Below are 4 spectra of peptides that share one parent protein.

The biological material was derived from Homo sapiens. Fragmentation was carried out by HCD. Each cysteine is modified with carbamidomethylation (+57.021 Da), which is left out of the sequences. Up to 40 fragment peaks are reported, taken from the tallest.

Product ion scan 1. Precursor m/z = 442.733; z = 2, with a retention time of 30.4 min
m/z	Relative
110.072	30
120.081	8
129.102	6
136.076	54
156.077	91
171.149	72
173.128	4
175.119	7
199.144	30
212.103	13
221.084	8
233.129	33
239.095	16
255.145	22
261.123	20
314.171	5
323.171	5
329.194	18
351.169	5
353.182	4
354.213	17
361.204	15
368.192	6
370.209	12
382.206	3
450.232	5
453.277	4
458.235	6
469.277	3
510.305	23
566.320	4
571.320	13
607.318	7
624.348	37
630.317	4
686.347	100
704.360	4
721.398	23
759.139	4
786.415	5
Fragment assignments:
mz,ion
110.072,immonium H
136.076,immonium Y
156.077,y1
171.149,int VV-CO
199.144,int VV
212.103,int PN
233.129,a2
255.145,y2
261.123,b2
354.213,y3
361.204,y7++
368.192,int PNGV
370.209,int NGVV
453.277,y4
510.305,y5
607.318,y6-NH3
624.348,y6
721.398,y7
Candidate: YPNGVVVH (99%)

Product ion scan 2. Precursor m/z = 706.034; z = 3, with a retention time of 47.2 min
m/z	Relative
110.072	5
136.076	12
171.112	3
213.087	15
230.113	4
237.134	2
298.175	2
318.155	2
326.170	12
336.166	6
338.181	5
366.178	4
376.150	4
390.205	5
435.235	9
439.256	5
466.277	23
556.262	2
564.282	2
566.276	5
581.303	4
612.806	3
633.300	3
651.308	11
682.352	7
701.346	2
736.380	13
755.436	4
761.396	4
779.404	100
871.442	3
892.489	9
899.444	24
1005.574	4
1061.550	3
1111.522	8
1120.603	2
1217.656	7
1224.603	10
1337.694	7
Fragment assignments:
mz,ion
110.072,immonium H
136.076,immonium Y
171.112,a2
213.087,int PD
237.134,int HV
318.155,b3-H2O
326.170,int PDL
336.166,b3
338.181,int THV
376.150,int YPD
390.205,y6++
435.235,b4
439.256,int PDLL
466.277,y3
556.262,b10++
564.282,y4-NH3
566.276,b5
581.303,y4
612.806,b11++
633.300,int PTDYR
682.352,y5
736.380,b7
761.396,y6-H2O
779.404,y6
892.489,y7
899.444,b8
1005.574,y8
1111.522,b10
1120.603,y9
1217.656,y10
1224.603,b11
1337.694,b12
Candidate: PTHVMGLYPDLLPTDYRK (99%)

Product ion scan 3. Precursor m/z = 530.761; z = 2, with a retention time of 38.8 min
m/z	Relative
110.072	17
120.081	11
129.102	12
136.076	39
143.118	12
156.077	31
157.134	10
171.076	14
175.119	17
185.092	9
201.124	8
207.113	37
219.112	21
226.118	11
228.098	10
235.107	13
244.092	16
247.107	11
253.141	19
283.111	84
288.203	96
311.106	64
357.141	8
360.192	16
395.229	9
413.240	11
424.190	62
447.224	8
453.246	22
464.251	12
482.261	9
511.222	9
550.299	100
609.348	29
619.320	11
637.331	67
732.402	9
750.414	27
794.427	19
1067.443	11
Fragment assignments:
mz,ion
110.072,immonium H
136.076,immonium Y
156.077,y1
185.092,int SP
201.124,int LS
247.107,b2-CH4SO
283.111,a2
311.106,b2
360.192,b3-CH4SO
395.229,int LSPP
424.190,b3
447.224,b4-CH4SO
453.246,y4
511.222,b4
550.299,y5
619.320,y6-H2O
637.331,y6
732.402,y7-H2O
750.414,y7
Candidate: M(ox)YLSPPSIH (99%)

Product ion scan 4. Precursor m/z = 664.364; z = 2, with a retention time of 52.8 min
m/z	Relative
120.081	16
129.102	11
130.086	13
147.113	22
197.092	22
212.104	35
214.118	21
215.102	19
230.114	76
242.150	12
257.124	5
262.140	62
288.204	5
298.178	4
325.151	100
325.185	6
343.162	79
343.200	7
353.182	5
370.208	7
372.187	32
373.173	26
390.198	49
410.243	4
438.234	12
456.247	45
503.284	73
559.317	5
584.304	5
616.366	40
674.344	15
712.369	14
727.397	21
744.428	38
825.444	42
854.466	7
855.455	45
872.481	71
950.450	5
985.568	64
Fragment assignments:
mz,ion
129.102,y1-H2O
130.086,y1-NH3
147.113,y1
197.092,b2-H2O
212.104,int TQ-H2O
215.102,b2
230.114,int TQ
242.150,int QI
257.124,int QQ
262.140,y2
325.151,b3-H2O
325.185,int TQI-H2O
343.162,b3
343.200,int TQI
370.208,int QIQ
372.187,y3-H2O
373.173,y3-NH3
390.198,y3
438.234,b4-H2O
456.247,b4
503.284,y4
584.304,b5
616.366,y5
712.369,b6
727.397,y6-NH3
744.428,y6
825.444,b7
854.466,y7-H2O
855.455,y7-NH3
872.481,y7
985.568,y8
Candidate: (ac)-ATQIQQLLQDK (99%)

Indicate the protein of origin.
Vam6/Vps39-like protein (VPS39, Q96JC1).

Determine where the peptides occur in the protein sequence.
ATQIQQLLQDK (312-322), PTHVMGLYPDLLPTDYRK (376-393), MYLSPPSIH (744-752), YPNGVVVH (867-874).

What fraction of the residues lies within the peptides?
Covered residues: 46/886 (5%).